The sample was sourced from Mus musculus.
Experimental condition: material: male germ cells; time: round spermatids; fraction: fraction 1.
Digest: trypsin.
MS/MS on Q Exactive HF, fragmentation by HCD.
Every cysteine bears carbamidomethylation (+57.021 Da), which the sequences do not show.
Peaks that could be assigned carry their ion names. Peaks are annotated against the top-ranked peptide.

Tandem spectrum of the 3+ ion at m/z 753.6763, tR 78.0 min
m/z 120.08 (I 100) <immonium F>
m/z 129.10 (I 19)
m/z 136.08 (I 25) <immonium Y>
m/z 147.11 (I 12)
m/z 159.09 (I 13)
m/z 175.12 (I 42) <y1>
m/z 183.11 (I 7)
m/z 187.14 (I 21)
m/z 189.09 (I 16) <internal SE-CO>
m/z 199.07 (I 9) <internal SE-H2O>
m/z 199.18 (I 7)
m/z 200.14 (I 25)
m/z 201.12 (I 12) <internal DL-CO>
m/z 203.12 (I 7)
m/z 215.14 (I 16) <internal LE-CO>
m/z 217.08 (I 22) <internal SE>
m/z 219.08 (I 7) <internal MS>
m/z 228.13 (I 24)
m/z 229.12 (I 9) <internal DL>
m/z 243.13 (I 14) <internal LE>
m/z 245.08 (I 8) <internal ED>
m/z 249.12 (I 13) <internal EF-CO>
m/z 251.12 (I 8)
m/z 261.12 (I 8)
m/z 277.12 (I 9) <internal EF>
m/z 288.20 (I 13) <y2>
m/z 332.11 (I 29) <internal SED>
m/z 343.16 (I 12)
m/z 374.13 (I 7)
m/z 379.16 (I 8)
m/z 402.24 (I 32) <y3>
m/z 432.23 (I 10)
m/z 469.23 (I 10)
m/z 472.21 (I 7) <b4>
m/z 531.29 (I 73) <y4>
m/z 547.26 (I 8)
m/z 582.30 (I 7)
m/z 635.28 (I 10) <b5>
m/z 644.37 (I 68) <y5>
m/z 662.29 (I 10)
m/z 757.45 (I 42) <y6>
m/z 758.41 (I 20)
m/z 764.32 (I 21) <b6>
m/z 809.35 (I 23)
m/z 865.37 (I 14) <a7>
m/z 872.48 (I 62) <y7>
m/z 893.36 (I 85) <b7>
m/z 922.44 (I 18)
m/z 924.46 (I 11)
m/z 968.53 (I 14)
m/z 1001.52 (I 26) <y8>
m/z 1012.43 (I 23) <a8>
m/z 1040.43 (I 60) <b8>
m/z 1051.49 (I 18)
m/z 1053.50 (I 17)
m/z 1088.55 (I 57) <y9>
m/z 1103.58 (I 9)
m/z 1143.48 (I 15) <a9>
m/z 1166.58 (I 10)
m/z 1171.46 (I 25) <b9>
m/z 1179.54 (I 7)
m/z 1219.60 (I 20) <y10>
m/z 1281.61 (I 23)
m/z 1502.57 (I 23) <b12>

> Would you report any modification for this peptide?
None.

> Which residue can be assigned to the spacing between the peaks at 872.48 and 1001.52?
It works out to 129.04, which fits glutamate (E) (residue mass 129.04).

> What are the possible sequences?
ADREYEEFMSEDLLENIR (confidence 0.99)
Looks chimeric with: LNTQEIFDDWAR (2+), giving 228.13 b2, 432.23 y3, 547.26 y4, 662.29 y5, 809.35 y6, 922.44 y7, 1179.54 y9